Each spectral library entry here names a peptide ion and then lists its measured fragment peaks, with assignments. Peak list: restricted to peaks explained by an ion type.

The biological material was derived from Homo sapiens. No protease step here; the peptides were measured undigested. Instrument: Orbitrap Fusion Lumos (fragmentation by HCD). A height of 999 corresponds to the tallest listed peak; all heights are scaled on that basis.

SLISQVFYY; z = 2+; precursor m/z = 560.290
120.081 | 276 <F immonium> / 136.076 | 999 <Y immonium> / 173.128 | 307 <a_2>
182.081 | 597 <y_1> / 201.123 | 203 <b_2> / 216.098 | 98 <int(SQ)>
247.144 | 37 <int(VF)> / 283.144 | 231 <int(FY-CO)> / 296.197 | 39 <b_3-H2O>
311.139 | 88 <int(FY)> / 314.208 | 71 <b_3> / 315.166 | 132 <int(SQV)>
329.183 | 52 <int(ISQ)> / 345.144 | 316 <y_2> / 383.229 | 56 <b_4-H2O>
428.251 | 59 <int(ISQV)> / 462.236 | 39 <int(SQVF)> / 511.290 | 88 <b_5-H2O>
529.300 | 77 <b_5> / 610.358 | 71 <b_6-H2O> / 628.366 | 158 <b_6>
Estimated probability: 99%

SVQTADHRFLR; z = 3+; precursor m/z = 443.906
110.072 | 195 <H immonium> / 159.113 | 923 <a_2> / 175.119 | 113 <y_1>
187.108 | 126 <b_2> / 356.206 | 61 <y_5-NH3 2+> / 364.720 | 999 <y_5 2+>
422.233 | 34 <y_6 2+> / 435.272 | 44 <y_3> / 457.752 | 77 <y_7 2+>
499.271 | 56 <y_8-H2O 2+> / 508.276 | 363 <y_8 2+> / 563.300 | 356 <y_9-H2O 2+>
563.796 | 441 <y_9-NH3 2+> / 572.305 | 697 <y_9 2+> / 711.406 | 33 <y_5-NH3>
728.432 | 42 <y_5>
Estimated probability: 99%